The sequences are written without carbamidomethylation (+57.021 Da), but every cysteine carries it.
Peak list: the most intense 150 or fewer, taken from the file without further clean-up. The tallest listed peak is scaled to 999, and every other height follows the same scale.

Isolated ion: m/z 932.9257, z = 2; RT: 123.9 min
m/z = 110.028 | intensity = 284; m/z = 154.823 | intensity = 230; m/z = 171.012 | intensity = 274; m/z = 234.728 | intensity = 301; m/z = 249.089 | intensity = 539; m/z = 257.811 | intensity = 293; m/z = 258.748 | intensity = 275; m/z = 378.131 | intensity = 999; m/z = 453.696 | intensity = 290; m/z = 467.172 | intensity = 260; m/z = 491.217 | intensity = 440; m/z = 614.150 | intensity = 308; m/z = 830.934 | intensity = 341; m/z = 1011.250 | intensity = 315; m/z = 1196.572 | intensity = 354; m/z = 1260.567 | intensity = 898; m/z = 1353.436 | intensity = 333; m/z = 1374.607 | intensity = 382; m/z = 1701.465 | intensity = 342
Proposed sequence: TM[Oxidation]EINPDNQIM[Oxidation]EELR (probable)
Modified residues: oxidation on M2 and oxidation on M11 | Elemental formula: C75H125N21O30S2 | Precursor neutral mass: 1863.837 Da | Order taken from the database: T1-M2, P6-R15
Peak annotations:
| m/z | ion |
|---|---|
| 1260.567 | y10 |
| 1374.607 | y11 +N |
| 249.089 | b2 +TM[Oxidation] |
| 378.131 | b3 +E |
| 491.217 | b4 +I |

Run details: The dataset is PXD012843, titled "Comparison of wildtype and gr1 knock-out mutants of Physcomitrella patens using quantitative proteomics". The sample analysed here came from Physcomitrium patens. Sample details: material: protonema; treatment: low light; mixed genotypes: wild type background (plastid roGFP2 sensor line) and gr1 knockout. Digested with trypsin. The instrument was Q Exactive, and the fragmentation method was HCD.